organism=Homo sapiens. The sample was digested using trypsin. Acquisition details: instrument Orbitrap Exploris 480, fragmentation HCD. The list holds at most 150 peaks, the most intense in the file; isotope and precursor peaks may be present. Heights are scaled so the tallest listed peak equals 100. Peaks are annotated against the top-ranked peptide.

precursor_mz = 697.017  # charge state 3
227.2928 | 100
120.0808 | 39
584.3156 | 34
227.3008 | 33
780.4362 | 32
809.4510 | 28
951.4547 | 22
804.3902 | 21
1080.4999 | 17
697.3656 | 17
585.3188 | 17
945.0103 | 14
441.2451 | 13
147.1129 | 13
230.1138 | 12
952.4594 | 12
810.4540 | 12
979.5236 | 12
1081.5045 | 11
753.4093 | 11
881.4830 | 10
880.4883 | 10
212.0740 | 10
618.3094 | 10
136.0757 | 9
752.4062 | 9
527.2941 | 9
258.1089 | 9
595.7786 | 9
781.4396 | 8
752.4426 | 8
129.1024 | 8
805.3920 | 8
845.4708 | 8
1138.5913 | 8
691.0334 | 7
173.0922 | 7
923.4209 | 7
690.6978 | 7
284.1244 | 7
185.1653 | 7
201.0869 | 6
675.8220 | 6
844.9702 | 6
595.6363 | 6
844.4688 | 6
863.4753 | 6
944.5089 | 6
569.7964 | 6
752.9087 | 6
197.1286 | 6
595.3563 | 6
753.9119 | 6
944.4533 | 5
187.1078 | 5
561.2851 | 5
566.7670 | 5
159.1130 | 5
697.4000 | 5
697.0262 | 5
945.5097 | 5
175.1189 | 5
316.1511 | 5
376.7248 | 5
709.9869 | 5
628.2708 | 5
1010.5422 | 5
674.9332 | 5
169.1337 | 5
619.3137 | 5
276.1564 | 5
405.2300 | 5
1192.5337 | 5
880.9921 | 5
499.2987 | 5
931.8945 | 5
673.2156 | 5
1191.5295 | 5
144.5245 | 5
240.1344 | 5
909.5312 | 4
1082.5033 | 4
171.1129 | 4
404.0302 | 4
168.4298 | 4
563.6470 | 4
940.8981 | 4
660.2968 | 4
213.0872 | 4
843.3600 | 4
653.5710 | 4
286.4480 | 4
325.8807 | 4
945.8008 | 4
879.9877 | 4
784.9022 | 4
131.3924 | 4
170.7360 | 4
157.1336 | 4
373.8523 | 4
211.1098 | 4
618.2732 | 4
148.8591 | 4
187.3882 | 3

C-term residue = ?
Lysine [K].

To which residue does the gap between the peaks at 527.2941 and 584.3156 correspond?
The separation is 57.0215, consistent with glycine (G) at residue mass 57.0215.

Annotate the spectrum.
y1 = 147.1129, y2 = 276.1564, y5 = 618.3094, y6 = 804.3902, y7 = 951.4547, y8 = 1080.4999, b4 = 527.2941, b5 = 584.3156, b7 = 780.4362, b8 = 881.4830, b8(2+) = 441.2451, b10 = 1138.5913, b10(2+) = 569.7964, y1-H2O = 129.1024, y9-NH3 = 1191.5295, y9-H2O(2+) = 595.7786, b8-H2O = 863.4753, b10-NH3(2+) = 561.2851, a4 = 499.2987, a7 = 752.4426, imm(F) = 120.0808, b5 M+1 = 585.3188, y5 M+1 = 619.3137, b7 M+1 = 781.4396, y6 M+1 = 805.3920, y7 M+1 = 952.4594, y8 M+1 = 1081.5045, y8 M+2 = 1082.5033, y9-NH3 M+1 = 1192.5337

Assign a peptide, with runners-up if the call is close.
REQLGPVTQEFWDNLEK
Confidence: 99%

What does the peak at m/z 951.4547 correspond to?
The peak at m/z 951.4547 is the ion y7, which here means the last 7 residues (FWDNLEK), charge 1+.

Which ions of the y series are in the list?
y1, y2, y5, y6, y7 and y8.

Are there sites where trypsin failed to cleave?
1 missed: after R1.

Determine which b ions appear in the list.
b4, b5, b7, b8 and b10.